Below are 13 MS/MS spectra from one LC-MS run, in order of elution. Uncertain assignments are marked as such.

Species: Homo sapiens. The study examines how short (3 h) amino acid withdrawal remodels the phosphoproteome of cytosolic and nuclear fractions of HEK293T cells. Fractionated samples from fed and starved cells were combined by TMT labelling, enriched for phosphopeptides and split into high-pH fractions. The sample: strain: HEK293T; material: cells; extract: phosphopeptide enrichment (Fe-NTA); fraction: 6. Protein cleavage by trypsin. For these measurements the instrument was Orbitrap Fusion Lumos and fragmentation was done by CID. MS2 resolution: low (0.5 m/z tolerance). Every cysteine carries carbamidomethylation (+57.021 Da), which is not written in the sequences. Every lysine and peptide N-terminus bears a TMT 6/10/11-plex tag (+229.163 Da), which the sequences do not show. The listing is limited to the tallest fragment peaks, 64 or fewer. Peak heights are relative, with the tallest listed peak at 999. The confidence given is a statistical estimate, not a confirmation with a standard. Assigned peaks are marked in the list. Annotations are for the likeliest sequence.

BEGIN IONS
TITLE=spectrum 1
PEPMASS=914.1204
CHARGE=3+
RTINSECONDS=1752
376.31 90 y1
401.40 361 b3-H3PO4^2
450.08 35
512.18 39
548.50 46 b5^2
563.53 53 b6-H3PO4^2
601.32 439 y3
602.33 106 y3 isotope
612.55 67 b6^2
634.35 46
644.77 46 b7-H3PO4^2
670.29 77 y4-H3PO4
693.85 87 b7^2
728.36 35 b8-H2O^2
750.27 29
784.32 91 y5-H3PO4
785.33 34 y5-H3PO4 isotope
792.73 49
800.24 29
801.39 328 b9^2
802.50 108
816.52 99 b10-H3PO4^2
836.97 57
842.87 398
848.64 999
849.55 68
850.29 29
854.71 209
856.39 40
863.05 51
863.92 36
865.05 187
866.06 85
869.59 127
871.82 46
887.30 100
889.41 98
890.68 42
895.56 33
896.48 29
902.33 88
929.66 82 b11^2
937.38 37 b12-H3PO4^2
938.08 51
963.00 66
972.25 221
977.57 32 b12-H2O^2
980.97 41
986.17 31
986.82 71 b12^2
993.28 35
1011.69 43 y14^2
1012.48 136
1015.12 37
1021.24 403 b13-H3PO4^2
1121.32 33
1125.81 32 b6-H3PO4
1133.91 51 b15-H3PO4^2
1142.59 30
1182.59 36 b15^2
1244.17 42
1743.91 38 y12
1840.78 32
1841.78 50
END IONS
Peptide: MKT(ph)PVQYSQQQNS(ph)PQK with an M+1 precursor, probability 50%; else MKT(ph)PVQYSQQQN(deam)S(ph)PQK, probability 40%; else MKT(ph)PVQYSQQQ(deam)NS(ph)PQK, probability 5%

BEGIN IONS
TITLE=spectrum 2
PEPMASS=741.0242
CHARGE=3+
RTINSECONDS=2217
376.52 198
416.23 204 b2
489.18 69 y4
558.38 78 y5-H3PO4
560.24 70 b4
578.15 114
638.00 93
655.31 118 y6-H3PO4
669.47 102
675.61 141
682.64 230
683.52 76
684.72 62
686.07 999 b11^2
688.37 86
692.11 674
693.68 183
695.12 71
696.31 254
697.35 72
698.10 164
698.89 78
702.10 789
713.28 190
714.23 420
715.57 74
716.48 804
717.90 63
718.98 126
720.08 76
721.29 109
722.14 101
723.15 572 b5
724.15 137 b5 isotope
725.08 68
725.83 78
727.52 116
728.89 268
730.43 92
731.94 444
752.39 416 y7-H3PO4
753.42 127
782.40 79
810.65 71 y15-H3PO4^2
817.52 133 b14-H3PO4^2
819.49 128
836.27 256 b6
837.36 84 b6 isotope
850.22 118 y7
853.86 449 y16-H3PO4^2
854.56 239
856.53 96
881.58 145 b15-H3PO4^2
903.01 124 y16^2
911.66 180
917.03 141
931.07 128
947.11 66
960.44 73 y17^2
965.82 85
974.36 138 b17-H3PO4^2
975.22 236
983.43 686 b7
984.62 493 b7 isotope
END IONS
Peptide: ADSGYLFSGSRPPS(ph)QVSR with an M+1 precursor, probability 85%; else ADSGYLFSGSRPPSQVS(ph)R with an M+1 precursor, probability 5%
Modified residues: phosphorylation on S14
Backbone bonds with an ion: 8 of 17
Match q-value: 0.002

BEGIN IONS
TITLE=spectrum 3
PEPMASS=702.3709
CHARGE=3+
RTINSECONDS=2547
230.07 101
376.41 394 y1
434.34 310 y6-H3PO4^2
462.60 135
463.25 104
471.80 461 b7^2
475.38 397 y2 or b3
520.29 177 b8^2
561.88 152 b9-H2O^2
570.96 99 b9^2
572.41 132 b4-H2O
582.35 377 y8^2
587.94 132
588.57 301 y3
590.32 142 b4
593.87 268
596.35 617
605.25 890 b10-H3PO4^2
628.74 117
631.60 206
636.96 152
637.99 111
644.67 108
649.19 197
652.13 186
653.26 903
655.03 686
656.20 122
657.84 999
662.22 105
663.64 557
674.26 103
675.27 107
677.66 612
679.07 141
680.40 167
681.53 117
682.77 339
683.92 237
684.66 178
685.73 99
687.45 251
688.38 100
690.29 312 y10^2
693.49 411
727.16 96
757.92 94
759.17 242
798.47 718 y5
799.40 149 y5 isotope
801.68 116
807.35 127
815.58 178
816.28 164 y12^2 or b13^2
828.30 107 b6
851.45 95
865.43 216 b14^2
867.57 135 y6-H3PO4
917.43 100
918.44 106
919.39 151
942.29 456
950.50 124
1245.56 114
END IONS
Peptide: TGSDHTNPTS(ph)PLLVK, probability 95%
Modified residues: phosphorylation on S10
Backbone bonds with an ion: 9 of 14
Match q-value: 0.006

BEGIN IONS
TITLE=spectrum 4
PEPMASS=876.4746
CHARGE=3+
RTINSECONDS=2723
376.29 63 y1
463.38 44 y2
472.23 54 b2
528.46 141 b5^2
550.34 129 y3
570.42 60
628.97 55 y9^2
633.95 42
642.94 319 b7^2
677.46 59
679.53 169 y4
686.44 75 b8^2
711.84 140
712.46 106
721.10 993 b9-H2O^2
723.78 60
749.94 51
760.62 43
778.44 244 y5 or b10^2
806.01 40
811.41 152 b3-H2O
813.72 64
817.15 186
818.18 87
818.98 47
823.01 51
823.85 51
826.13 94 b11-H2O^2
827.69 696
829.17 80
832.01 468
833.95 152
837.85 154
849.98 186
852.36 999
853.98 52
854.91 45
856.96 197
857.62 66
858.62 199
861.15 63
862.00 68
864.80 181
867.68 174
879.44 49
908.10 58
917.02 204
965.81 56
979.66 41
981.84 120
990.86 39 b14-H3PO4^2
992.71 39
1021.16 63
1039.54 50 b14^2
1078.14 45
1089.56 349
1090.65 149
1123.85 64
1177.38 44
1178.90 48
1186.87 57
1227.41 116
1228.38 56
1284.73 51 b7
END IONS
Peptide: LEKPETQSSPIT(ph)VQ(deam)SSK, probability 55%; else none of these, probability 45%

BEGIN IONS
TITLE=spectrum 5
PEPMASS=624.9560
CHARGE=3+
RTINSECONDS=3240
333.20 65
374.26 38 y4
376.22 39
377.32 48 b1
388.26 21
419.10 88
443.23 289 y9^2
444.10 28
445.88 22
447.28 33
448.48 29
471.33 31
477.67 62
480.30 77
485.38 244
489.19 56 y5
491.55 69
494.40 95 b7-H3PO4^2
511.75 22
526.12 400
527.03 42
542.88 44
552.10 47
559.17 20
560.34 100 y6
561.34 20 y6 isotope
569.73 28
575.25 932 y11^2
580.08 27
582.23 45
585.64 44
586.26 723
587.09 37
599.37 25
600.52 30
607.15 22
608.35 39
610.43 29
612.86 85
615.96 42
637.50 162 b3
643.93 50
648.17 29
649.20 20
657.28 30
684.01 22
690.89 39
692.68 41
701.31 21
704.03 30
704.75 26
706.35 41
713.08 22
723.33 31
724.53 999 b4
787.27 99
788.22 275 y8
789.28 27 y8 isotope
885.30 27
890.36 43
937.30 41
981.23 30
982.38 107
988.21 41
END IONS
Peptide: FPYSPS(ph)PPMAN(deam)GAAR, probability 90%
Modified residues: phosphorylation on S6 and deamidation on N11
Backbone bonds with an ion: 8 of 14

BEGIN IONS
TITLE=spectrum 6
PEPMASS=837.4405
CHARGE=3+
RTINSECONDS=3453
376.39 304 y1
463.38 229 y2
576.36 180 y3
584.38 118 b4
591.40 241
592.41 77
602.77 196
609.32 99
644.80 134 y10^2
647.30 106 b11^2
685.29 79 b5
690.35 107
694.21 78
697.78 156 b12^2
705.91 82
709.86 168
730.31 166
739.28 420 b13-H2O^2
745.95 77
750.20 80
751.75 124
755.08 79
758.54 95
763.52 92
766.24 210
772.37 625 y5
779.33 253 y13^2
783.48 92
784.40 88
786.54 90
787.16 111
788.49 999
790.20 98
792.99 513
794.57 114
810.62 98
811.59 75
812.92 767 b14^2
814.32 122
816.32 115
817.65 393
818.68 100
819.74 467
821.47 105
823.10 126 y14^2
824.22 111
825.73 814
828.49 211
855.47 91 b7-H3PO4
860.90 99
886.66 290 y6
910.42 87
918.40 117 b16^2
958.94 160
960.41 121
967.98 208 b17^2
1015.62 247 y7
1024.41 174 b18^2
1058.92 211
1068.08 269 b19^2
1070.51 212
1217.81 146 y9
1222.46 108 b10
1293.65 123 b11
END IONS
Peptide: ASPVTT(ph)SPTAATTQ(deam)NPVLSK, probability 85%; else ASPVTT(ph)SPTAATTQN(deam)PVLSK, probability 5%
Modified residues: phosphorylation on T6 and deamidation on Q14
Backbone bonds with an ion: 14 of 19

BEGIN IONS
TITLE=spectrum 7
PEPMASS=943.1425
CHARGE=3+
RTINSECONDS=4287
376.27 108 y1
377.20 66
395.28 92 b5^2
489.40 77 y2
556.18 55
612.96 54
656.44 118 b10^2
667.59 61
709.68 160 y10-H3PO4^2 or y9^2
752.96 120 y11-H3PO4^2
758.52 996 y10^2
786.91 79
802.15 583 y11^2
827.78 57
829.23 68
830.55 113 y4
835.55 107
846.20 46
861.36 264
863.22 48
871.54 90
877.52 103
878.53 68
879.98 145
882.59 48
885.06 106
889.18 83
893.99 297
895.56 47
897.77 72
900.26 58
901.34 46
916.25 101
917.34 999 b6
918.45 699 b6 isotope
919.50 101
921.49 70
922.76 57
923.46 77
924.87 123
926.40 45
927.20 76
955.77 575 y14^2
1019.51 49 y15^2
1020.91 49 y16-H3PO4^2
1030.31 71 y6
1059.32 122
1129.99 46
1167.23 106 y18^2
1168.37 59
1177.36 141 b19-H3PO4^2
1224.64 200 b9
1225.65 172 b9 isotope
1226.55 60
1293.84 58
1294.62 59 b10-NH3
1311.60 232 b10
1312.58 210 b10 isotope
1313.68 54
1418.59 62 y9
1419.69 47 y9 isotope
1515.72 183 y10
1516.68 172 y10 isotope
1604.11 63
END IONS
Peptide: YTPPTQPPISPPYQEACT(ph)LK with an M+1 precursor, probability 98%
Modified residues: phosphorylation on T18
Backbone bonds with an ion: 10 of 19
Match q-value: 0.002

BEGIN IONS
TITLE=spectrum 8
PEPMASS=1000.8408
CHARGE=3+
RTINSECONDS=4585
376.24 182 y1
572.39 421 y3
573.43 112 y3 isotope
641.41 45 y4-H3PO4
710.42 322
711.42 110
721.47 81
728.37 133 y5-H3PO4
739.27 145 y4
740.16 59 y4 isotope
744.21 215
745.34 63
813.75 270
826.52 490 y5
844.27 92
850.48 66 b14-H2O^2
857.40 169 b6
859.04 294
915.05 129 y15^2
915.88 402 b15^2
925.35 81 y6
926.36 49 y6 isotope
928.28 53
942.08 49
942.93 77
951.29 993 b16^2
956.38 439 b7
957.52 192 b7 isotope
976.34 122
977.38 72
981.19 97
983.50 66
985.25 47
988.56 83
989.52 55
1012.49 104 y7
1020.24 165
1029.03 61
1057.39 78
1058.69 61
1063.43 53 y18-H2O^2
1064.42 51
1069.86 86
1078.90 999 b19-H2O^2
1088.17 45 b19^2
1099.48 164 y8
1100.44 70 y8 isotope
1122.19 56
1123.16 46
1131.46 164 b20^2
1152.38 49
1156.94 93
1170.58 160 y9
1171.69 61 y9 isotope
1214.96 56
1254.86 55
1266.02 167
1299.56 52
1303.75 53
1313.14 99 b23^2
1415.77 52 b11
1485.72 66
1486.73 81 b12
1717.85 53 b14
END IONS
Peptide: TDQGILVTN(deam)QDACALASSVSS(ph)PVK, probability 45%; else TDQGILVTNQ(deam)DACALASSVSS(ph)PVK, probability 25%; else TDQGILVTNQDACALASSVSS(ph)PVK with an M+1 precursor, probability 10%; else none of these, probability 20%

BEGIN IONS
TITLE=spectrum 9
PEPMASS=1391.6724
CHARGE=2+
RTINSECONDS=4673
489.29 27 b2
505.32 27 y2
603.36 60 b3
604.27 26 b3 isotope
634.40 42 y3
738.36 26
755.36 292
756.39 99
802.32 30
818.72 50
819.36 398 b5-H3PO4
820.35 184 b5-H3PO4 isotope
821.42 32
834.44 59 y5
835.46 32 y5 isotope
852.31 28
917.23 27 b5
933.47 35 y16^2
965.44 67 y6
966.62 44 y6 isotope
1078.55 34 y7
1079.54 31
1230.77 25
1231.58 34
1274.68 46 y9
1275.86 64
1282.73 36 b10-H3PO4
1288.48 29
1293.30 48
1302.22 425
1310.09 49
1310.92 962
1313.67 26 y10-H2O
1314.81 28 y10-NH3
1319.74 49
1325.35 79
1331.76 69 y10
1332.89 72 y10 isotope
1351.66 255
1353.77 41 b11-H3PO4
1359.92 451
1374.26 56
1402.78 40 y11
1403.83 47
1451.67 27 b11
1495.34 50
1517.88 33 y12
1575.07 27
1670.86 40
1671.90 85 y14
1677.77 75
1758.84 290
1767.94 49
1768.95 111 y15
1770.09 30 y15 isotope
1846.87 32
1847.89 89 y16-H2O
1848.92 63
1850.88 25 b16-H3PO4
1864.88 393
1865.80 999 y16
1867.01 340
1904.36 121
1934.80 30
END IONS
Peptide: QMNM(ox)S(ph)PPPGN(deam)AGPVIMSIEEK, probability 85%; else none of these, probability 15%
Modified residues: oxidation on M4, phosphorylation on S5 and deamidation on N10
Backbone bonds with an ion: 14 of 20

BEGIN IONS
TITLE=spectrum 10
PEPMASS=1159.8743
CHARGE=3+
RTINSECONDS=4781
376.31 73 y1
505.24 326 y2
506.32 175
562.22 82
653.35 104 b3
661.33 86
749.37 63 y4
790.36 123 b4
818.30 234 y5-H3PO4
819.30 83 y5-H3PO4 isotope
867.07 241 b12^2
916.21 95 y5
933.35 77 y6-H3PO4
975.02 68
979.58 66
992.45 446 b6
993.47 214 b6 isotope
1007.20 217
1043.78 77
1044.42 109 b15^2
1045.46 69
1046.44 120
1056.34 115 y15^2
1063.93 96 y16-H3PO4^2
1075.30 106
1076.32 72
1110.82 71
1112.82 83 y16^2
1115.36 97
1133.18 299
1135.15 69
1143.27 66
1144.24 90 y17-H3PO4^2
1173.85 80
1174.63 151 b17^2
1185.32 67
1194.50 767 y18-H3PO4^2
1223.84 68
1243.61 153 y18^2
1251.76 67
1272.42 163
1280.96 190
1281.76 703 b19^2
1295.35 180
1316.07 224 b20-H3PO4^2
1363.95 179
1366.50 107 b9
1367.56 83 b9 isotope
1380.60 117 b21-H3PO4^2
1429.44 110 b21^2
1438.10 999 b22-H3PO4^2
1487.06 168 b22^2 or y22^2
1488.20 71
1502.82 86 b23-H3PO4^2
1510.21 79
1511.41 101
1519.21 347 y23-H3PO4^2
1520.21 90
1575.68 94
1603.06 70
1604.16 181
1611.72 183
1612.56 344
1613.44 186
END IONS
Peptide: LYFHSDTCLPLRPQ(deam)EMEVDS(ph)EDEK, probability 80%; else LYFHSDTCLPLRPQEMEVDS(ph)EDEK with an M+1 precursor, probability 10%

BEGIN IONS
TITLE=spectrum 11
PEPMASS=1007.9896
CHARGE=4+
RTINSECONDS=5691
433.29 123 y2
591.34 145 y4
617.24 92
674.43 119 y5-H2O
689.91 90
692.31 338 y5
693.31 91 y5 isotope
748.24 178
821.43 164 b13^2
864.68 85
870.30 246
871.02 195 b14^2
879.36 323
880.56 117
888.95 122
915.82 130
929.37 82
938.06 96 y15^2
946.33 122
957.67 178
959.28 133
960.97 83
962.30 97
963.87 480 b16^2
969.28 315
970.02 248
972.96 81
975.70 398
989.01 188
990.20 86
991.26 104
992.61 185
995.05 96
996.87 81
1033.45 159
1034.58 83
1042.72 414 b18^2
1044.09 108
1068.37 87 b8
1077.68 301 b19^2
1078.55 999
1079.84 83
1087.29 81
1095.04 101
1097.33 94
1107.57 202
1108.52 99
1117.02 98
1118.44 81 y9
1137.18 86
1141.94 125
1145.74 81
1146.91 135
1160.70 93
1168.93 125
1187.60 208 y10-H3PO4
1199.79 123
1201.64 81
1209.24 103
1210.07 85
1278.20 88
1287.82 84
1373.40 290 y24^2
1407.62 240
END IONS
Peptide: GISEDSHLESLQ(deam)DVGQSAAPTFMIS(ph)PETVTGTGK, probability 45%; else GISEDSHLESLQDVGQSAAPTFMIS(ph)PETVTGTGK with an M+1 precursor, probability 25%; else GISEDSHLESLQDVGQ(deam)SAAPTFMIS(ph)PETVTGTGK, probability 10%; else none of these, probability 20%

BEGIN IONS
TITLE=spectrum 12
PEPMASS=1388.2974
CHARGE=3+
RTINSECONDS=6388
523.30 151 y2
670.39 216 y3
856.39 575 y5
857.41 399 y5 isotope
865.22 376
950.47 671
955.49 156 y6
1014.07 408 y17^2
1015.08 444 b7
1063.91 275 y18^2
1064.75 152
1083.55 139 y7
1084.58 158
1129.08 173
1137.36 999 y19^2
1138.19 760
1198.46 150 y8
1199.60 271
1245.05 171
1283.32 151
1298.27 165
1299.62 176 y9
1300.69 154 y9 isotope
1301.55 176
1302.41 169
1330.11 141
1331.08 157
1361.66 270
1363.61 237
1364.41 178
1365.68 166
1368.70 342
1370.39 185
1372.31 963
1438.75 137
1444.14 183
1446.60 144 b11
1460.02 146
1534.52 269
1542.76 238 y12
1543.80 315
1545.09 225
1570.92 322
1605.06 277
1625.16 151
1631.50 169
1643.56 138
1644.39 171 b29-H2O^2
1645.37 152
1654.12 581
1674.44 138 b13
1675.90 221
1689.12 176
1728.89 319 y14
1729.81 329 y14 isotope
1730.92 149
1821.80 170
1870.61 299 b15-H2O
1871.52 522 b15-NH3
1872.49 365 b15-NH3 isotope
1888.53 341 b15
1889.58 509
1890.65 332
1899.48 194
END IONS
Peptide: TDADS(ph)ESDNSDNNTIFVQGLGEGVSTDQVGEFFK with an M+2 precursor, probability 35%; else TDADSES(ph)DNSDNNTIFVQGLGEGVSTDQVGEFFK with an M+2 precursor, probability 25%; else TDADSESDNS(ph)DNNTIFVQGLGEGVSTDQVGEFFK with an M+2 precursor, probability 10%; else T(ph)DADSESDNSDNNTIFVQGLGEGVSTDQVGEFFK with an M+2 precursor, probability 10%; else none of these, probability 20%

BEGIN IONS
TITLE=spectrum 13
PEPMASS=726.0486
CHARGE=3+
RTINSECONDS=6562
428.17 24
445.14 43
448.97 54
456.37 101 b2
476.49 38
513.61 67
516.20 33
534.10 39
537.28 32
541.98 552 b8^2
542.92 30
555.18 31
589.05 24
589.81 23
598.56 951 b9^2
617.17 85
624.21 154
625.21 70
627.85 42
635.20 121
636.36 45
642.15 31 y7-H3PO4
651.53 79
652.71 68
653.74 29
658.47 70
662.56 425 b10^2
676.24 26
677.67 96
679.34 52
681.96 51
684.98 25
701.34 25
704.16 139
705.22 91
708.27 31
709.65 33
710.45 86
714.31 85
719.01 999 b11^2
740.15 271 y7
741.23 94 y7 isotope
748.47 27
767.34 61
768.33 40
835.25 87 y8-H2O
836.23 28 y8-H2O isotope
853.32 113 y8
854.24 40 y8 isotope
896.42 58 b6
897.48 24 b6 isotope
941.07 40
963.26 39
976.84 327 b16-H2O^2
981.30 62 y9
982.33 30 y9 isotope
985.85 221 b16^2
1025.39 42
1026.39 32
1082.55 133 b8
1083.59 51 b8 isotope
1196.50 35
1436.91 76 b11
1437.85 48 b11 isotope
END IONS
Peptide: IIPTLEEGLQLPS(ph)PTATS, probability 70%; else IIPTLEEGLQLPSPT(ph)ATS, probability 15%; else IIPTLEEGLQLPSPTAT(ph)S, probability 5%; else none of these, probability 10%